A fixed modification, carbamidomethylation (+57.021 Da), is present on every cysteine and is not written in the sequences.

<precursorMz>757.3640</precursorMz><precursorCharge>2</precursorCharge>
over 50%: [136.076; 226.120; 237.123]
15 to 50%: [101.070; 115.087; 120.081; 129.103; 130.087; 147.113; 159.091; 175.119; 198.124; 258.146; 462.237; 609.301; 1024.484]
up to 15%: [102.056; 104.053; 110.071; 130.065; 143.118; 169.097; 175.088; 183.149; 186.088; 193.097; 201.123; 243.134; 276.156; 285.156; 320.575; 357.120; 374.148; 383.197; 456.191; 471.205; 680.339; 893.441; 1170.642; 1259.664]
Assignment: TYPQMNVAFWEK [firm]
Modifications: none
Monoisotopic mass: 1512.7071 Da
Error: +4.2 ppm
Matched intensity: 78%
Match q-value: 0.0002
Source protein: ClbS/DfsB family four-helix bundle protein (HMPREF9195_01067, A0AA87NM69)
Neutral mass: 1512.713 Da
Residues the ladder does not order: T1-Q4, N6-V7
Identified fragments:
mz,ion
237.123,a2
226.120,internal PQ
136.076,immonium Y
120.081,immonium F
159.091,immonium W
462.237,y3
129.103,y1-H2O
147.113,y1
101.070,immonium Q
609.301,y4
1024.484,y8
258.146,y2-H2O
198.124,internal PQ-CO
130.087,y1-NH3
680.339,y5
893.441,y7
276.156,y2
104.053,immonium M
285.156,internal NVA
102.056,immonium E
374.148,internal QMN

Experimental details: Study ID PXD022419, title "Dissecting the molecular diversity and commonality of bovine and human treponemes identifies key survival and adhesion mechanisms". Experimental condition: material: cell pellet. The protease here was trypsin. Instrument of acquisition: Q Exactive.